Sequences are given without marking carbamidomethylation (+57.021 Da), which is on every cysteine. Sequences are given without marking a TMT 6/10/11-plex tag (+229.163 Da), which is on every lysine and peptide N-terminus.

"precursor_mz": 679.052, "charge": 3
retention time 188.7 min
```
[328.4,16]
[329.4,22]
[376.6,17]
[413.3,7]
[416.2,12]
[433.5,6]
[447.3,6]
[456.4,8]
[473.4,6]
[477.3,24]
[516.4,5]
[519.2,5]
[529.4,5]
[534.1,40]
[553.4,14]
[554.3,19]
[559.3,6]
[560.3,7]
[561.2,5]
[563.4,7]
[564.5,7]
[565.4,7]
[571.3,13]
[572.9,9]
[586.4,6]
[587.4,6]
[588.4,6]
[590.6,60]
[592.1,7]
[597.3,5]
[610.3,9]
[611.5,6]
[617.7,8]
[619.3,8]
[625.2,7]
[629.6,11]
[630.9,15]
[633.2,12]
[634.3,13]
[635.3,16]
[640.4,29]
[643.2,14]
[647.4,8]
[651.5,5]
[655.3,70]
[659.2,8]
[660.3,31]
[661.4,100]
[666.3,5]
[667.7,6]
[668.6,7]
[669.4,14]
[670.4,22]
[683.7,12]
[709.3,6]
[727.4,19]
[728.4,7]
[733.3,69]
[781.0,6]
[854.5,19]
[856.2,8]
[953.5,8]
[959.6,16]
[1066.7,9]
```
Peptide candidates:
* VPAGNWVLIEGVDQPIV [0.99]
Chemical formula: C92[13C]4H152N21[15N]O26
Calculated mass: 2034.1353 Da
Intensity explained: 51%
Backbone bonds with an ion: 11 of 16
Source protein: 116 kDa U5 small nuclear ribonucleoprotein component (Eftud2, O08810)
Residues the ladder does not order: P2-N5, W6-V7, P15-I16
Fragment matches:
328.4  y3
329.4  b1
456.4  y4
534.1  b8++
553.4  y5-H2O
554.3  b4 or y5-NH3
571.3  y5
590.6  b9++
640.4  a5
651.5  b5-NH3
655.3  b10++
668.6  b5
670.4  y6
683.7  b11++
709.3  y7-H2O
727.4  y7
728.4  y7 M+1
733.3  b12++
854.5  b6 or b14++
953.5  b7
959.6  b16++
1066.7  b8

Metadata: This one is from Mus musculus. Sample details: strain: C2C12; material: myoblast cells; treatment: APEX-galectin-1 proximity labeling; extract: streptavidin enrichment of biotinylated proteins. The enzyme used for digestion was trypsin. Recorded with CID fragmentation (instrument: Orbitrap Fusion). Fragment m/z values are accurate only to about 0.5.